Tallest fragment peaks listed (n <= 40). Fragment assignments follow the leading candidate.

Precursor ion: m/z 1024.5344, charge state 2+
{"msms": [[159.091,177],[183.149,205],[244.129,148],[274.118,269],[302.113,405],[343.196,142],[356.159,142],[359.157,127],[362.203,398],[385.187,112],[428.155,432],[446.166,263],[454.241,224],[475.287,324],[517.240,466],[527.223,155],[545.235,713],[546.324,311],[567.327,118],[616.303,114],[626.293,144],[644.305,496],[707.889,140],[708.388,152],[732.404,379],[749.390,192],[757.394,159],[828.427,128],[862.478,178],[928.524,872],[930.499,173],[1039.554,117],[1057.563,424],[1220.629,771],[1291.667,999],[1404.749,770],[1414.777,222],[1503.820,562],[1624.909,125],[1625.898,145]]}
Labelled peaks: imm. W at 159.091, internal SGV at 244.129, a2 at 274.118, b2 at 302.113, internal SGVV at 343.196, y4 at 362.203, b4-H2O at 428.155, b4 at 446.166, internal PVWA at 454.241, y5 at 475.287, a5 at 517.240, b5-H2O at 527.223, b5 at 545.235, y6 at 546.324, internal PVWAI at 567.327, b6-H2O at 626.293, b6 at 644.305, y7 at 732.404, b7 at 757.394, b8 at 828.427, y9 at 928.524, y10-H2O at 1039.554, y10 at 1057.563, y11 at 1220.629, y12 at 1291.667, y13 at 1404.749, y14 at 1503.820
Assignment: DWSGVVIAYEPVWAIGTGK 90%
PTMs: none | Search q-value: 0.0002 | Stretches of unproven order: D1-W2, S3-G4, P11-V12, G16-K19

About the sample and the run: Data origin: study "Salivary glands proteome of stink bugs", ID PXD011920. Experimental condition: material: salivary glands (mature females); extract: soluble protein, trypsin digest. The proteins were cleaved with trypsin. MS used: Q Exactive Plus.